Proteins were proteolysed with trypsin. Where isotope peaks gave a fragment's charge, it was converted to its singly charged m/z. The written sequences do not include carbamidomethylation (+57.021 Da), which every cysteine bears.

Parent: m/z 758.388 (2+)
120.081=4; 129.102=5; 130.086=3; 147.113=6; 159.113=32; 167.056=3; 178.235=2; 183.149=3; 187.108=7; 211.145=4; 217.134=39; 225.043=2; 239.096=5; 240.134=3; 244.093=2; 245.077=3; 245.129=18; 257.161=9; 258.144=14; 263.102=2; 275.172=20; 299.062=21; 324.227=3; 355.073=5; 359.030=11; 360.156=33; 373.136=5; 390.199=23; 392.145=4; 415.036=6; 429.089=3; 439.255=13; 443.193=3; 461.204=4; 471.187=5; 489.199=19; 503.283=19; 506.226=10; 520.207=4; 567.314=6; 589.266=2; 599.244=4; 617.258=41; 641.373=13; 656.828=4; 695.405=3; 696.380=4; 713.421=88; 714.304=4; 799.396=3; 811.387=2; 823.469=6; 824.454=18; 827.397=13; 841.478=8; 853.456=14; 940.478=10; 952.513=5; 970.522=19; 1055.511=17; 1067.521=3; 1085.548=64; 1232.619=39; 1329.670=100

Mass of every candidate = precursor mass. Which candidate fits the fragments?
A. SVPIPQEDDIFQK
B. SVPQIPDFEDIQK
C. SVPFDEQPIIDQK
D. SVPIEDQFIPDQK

The answer is SVPFDEQPIIDQK, option C. b and y ions matched to peaks: 5 for A, 7 for B, 11 for C and 6 for D.

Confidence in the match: 0.99
Assigned peaks: [(120.081, "imm. F"), (129.102, "y(1)-H2O"), (130.086, "y(1)-NH3"), (147.113, "y(1)"), (159.113, "a(2)"), (183.149, "int(PI-CO)"), (187.108, "b(2)"), (211.145, "int(PI)"), (217.134, "int(PF-CO)"), (244.093, "int(DQ)"), (245.077, "int(DE)"), (245.129, "int(PF)"), (257.161, "y(2)-H2O"), (258.144, "y(2)-NH3"), (263.102, "int(FD)"), (275.172, "y(2)"), (324.227, "int(PII)"), (360.156, "int(PFD)"), (373.136, "int(DEQ)"), (390.199, "y(3)"), (392.145, "int(FDE)"), (439.255, "int(PIID)"), (489.199, "int(PFDE)"), (503.283, "y(4)"), (520.207, "int(FDEQ)"), (567.314, "int(PIIDQ)"), (617.258, "int(PFDEQ)"), (656.828, "y(11)-NH3^2"), (695.405, "y(6)-H2O"), (713.421, "y(6)"), (823.469, "y(7)-H2O"), (824.454, "y(7)-NH3"), (841.478, "y(7)"), (952.513, "y(8)-H2O"), (970.522, "y(8)"), (1085.548, "y(9)"), (1232.619, "y(10)"), (1329.670, "y(11)")]